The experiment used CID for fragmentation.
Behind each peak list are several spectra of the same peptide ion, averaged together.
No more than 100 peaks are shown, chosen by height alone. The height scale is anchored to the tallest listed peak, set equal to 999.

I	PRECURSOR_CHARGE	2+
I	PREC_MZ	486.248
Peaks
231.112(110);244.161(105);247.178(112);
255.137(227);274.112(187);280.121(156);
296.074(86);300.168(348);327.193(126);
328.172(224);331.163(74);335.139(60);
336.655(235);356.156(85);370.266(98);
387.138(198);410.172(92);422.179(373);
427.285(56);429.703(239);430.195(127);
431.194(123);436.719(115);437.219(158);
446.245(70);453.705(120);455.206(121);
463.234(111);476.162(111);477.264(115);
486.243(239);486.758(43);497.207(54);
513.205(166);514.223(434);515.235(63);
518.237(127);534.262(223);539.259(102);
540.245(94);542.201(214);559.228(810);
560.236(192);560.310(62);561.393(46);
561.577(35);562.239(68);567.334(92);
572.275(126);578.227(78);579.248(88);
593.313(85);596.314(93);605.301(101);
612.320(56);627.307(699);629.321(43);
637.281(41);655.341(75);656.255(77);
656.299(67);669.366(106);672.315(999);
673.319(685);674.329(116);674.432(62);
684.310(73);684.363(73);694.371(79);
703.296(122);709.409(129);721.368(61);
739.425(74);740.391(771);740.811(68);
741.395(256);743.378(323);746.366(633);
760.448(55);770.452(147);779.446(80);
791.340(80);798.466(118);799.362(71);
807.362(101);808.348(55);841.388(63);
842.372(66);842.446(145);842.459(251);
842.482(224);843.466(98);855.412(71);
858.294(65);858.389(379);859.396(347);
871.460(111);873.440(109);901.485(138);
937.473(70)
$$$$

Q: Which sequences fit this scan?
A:
1) IWLHSC(+57.02)R (prob. 99%)

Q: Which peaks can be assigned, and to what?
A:
y4²⁺ 280.121
b2 300.168
y2 335.139
y5²⁺ 336.655
y3 422.179
y6²⁺ 429.703
internal WLH 437.219
precursor²⁺ 486.243
y4-NH3 542.201
y4 559.228
y4 13C 560.236
y5 672.315
y5 13C 673.319
y5 13C2 674.329
y6-NH3 841.388
y6 858.389
y6 13C 859.396

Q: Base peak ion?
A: m/z 672.315 is identified as y5, representing the last 5 residues (LHSCR), charge 1+.

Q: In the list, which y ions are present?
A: y2, y3, y4, y5 and y6.